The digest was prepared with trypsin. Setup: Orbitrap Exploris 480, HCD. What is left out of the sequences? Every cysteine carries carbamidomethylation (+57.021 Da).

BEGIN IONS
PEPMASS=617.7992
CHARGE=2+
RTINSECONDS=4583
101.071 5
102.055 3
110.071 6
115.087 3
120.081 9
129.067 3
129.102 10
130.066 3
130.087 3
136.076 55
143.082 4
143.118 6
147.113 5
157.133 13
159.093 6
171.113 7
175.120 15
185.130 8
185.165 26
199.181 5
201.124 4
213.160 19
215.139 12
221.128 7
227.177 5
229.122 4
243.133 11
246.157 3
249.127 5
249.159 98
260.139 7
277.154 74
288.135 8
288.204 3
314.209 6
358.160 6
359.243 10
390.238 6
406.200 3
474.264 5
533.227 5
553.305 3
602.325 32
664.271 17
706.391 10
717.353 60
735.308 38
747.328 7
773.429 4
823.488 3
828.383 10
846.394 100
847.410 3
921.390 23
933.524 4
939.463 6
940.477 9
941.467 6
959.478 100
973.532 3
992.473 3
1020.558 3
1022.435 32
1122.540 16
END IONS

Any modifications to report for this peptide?
Modifications to report: none.

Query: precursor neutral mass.
Neutral mass: 1233.584 Da; formula: (m/z − 1.00728) × 2.

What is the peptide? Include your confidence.
VLTWAMENDR - 0.99

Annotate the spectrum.
102.055 imm. E; 159.093 imm. W; 175.120 y1; 185.165 a2; 213.160 b2; 314.209 b3; 533.227 y4; 664.271 y5; 735.308 y6; 921.390 y7; 1022.435 y8
Likely also present: LYIEDGADIAR, charge 2, m/z 618.32; its peaks: 246.157 y2; 277.154 b2; 390.238 b3; 474.264 y4; 602.325 y6; 717.353 y7; 846.394 y8; 959.478 y9; 1122.540 y10